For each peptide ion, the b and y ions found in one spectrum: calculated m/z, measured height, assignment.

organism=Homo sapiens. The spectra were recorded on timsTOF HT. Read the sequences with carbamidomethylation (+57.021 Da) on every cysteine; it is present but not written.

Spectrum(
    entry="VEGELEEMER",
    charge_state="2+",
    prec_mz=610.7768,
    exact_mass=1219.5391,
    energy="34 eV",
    peaks=[(1121.478, 36, "y9"), (992.435, 31, "y8"), (806.371, 32, "y6"), (693.287, 12, "y5"), (657.309, 27, "b6"), (564.245, 25, "y4"), (435.202, 29, "y3"), (415.182, 32, "b4"), (286.140, 59, "b3"), (229.118, 100, "b2")]
)

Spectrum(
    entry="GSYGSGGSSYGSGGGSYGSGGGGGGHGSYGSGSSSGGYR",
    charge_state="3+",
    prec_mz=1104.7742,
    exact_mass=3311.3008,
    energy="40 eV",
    peaks=[(1612.615, 25, "b19"), (1503.099, 81, "y36 2+"), (1431.049, 21, "b35 2+"), (1402.562, 63, "y33 2+"), (1330.535, 23, "y31 2+"), (1287.019, 47, "y30 2+"), (1228.474, 56, "b30 2+"), (1205.487, 23, "y29 2+"), (1199.963, 49, "b29 2+"), (1133.461, 99, "y27 2+"), (1104.950, 45, "y26 2+"), (1047.401, 30, "b12"), (922.881, 28, "y22 2+"), (903.348, 100, "b10"), (740.285, 45, "b9"), (679.790, 59, "y14 2+"), (626.289, 45, "y6"), (452.225, 72, "y4")]
)

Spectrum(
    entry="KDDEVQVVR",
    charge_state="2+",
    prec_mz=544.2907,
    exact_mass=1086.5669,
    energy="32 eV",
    peaks=[(959.479, 50, "y8"), (844.452, 31, "y7"), (729.425, 67, "y6"), (600.383, 37, "y5"), (587.267, 100, "b5"), (501.314, 87, "y4"), (373.256, 27, "y3"), (359.156, 53, "b3")]
)

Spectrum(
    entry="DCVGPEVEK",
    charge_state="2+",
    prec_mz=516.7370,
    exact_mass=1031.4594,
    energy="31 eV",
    peaks=[(757.409, 62, "y7"), (658.341, 27, "y6"), (601.319, 19, "y5"), (375.224, 15, "y3"), (375.133, 26, "b3"), (276.155, 46, "y2"), (276.065, 100, "b2")]
)

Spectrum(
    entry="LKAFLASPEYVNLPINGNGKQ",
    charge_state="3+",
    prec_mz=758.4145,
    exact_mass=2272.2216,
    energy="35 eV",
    peaks=[(1446.799, 17, "b13"), (1333.715, 15, "b12"), (1219.672, 32, "b11"), (1153.632, 17, "y11"), (1054.564, 23, "y10"), (957.540, 61, "b9"), (940.521, 21, "y9"), (914.504, 39, "b17 2+"), (828.972, 15, "b15 2+"), (827.437, 23, "y8"), (772.430, 39, "b14 2+"), (771.899, 22, "y14 2+"), (731.445, 13, "b7"), (730.384, 30, "y7"), (723.903, 48, "b13 2+"), (667.361, 35, "b12 2+"), (658.852, 29, "y12 2+"), (644.413, 33, "b6"), (617.300, 39, "y6"), (610.340, 44, "b11 2+"), (573.376, 36, "b5"), (503.257, 26, "y5"), (479.274, 22, "b9 2+"), (470.764, 15, "y9 2+"), (414.222, 100, "y8 2+"), (332.193, 10, "y3"), (242.186, 71, "b2")]
)

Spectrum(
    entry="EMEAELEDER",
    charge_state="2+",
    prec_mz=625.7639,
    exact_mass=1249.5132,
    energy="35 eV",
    peaks=[(990.437, 93, "y8"), (861.395, 31, "y7"), (790.358, 52, "y6"), (661.315, 78, "y5"), (548.231, 51, "y4"), (419.188, 94, "y3"), (304.162, 80, "y2"), (261.090, 100, "b2")]
)

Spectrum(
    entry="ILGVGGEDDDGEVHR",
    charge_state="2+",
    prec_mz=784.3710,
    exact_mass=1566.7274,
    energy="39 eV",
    peaks=[(1393.623, 17, "b14"), (1341.567, 16, "y13"), (1284.545, 30, "y12"), (1185.477, 50, "y11"), (1157.496, 19, "b12"), (1128.455, 25, "y10"), (942.391, 22, "y8"), (856.405, 25, "b9"), (827.364, 15, "y7"), (741.378, 17, "b8"), (712.337, 25, "y6"), (597.310, 17, "y5"), (411.246, 24, "y3"), (383.265, 34, "b4"), (312.178, 44, "y2"), (284.197, 100, "b3")]
)

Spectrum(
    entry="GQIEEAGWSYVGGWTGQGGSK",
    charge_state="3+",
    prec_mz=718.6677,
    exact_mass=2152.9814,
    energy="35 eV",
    peaks=[(1033.506, 38, "y11"), (934.438, 47, "y10"), (877.416, 40, "y9"), (871.394, 35, "b8"), (820.395, 35, "y8"), (634.315, 22, "y7"), (557.257, 100, "b5"), (533.268, 88, "y6"), (467.723, 61, "y10 2+")]
)

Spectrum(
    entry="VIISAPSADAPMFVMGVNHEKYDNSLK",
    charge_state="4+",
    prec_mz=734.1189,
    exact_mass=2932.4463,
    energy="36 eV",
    peaks=[(1403.691, 12, "y12"), (1304.612, 21, "y24 2+"), (1225.578, 39, "y22 2+"), (1177.051, 24, "y21 2+"), (1133.535, 20, "y20 2+"), (1098.017, 17, "y19 2+"), (1040.503, 53, "y18 2+"), (1004.985, 49, "y17 2+"), (996.500, 9, "y8"), (956.458, 39, "y16 2+"), (925.499, 20, "b10"), (890.938, 21, "y15 2+"), (854.462, 18, "b9"), (817.404, 39, "y14 2+"), (767.870, 33, "y13 2+"), (739.435, 16, "b8"), (702.349, 33, "y12 2+"), (668.398, 100, "b7"), (461.272, 37, "y4"), (326.244, 39, "b3")]
)

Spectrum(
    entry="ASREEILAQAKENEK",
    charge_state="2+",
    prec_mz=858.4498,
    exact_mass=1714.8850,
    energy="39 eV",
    peaks=[(1326.701, 31, "b12"), (1197.659, 40, "b11"), (1069.564, 100, "b10"), (647.336, 30, "y5"), (573.263, 58, "b5"), (519.241, 82, "y4"), (390.198, 59, "y3")]
)

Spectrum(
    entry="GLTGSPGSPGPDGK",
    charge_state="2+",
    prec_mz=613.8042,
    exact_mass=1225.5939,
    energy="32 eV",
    peaks=[(1056.496, 78, "y12"), (955.448, 25, "y11"), (898.427, 22, "y10"), (811.394, 100, "y9"), (657.320, 72, "y7"), (570.288, 64, "y6"), (329.182, 72, "b4")]
)